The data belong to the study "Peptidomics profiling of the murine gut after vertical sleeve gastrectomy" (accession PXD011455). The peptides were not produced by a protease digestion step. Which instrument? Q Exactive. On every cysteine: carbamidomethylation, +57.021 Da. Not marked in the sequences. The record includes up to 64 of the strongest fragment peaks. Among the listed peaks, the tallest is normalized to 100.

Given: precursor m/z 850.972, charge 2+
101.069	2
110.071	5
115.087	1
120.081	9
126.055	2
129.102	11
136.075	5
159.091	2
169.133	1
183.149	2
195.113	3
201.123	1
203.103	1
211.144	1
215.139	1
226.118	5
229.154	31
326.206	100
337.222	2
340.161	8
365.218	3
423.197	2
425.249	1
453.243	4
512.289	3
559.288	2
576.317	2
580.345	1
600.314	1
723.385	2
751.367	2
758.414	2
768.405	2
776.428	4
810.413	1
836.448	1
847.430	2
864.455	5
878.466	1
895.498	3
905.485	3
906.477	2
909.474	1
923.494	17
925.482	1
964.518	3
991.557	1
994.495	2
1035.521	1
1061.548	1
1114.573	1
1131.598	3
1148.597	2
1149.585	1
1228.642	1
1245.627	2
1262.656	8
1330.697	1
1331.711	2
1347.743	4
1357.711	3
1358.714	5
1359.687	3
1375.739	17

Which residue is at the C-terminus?
Leucine or isoleucine, L/I.

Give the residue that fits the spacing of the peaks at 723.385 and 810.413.
The gap amounts to 87.028; the matching residue is serine (S) at residue mass 87.032.

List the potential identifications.
FPGPIPNSLPQNIPPL
Confidence: 0.99
Close rivals: none

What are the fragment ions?
101.069 is Imm-Q | 120.081 is Imm-F | 195.113 is internal PP | 201.123 is internal SL | 211.144 is y2-H2O | 226.118 is internal PQ | 229.154 is y2 | 326.206 is y3 | 340.161 is internal PQN | 365.218 is internal PGPI | 453.243 is internal LPQN | 512.289 is b5 | 576.317 is internal PGPIPN | 723.385 is b7 | 810.413 is b8 | 895.498 is a9 | 905.485 is b9-H2O | 906.477 is b9-NH3 | 923.494 is b9 | 1131.598 is b11-NH3 | 1148.597 is b11 | 1245.627 is b12-NH3 | 1262.656 is b12 | 1347.743 is a13 | 1357.711 is b13-H2O | 1358.714 is b13-NH3 | 1375.739 is b13